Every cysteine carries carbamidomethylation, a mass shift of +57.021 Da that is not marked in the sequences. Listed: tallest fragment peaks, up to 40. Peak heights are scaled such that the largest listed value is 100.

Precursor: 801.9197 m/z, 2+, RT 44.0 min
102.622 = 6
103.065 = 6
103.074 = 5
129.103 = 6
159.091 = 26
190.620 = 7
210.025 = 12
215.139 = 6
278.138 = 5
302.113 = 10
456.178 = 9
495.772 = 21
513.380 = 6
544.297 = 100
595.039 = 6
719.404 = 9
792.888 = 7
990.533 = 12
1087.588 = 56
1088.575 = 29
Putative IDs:
  ITWDPPSSPVKGYR (uncertain, 60%)
  none of these (uncertain, 40%)
Assigned peaks:
990.53	y9
495.77	y9²⁺
1087.59	y10
544.30	y10²⁺
215.14	b2
302.11	int. WD
159.09	imm. W

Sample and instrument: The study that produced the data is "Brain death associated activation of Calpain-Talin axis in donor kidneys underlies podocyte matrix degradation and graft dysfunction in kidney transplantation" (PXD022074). This sample is of Homo sapiens origin. Recorded for this sample: run type: fraction series; material: kidney cortex biopsy, pooled; fraction: gel slice 03. Digestion protease: trypsin. MS instrument: Q Exactive HF.